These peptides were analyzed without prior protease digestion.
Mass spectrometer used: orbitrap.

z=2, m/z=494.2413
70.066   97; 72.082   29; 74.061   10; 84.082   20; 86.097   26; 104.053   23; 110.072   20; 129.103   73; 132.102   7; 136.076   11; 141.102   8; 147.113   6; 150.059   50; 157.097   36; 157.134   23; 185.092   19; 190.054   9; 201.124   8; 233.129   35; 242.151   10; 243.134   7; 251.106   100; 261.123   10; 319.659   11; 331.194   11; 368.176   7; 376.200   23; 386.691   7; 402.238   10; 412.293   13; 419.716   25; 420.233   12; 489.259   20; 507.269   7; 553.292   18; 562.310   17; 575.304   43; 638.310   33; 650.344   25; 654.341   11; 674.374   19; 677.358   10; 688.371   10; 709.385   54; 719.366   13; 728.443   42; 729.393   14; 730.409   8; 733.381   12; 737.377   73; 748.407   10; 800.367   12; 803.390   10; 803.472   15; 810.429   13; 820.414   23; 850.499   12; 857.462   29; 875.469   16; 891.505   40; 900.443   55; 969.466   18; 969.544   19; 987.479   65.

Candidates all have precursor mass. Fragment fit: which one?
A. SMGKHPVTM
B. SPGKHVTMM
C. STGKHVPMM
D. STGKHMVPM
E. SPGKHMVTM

Best fit: E

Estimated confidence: 99%
Annotation:
150.059  y1 +M
251.106  y2 +T
803.390  y7
900.443  y8 +P
185.092  b2 +SP
507.269  b5 +GKH
638.310  b6 +M
319.659  b6++
737.377  b7 +V
419.716  b8++ +T
489.259  b5-H2O
719.366  b7-H2O
820.414  b8-H2O
157.097  a2
709.385  a7
987.479  p
201.124  int. VT
368.176  int. HMV
420.233  int. PGKH
650.344  int. PGKHMV
70.066  Imm-P
72.082  Imm-V
74.061  Imm-T
84.082  Imm-K-NH3
104.053  Imm-M
110.072  Imm-H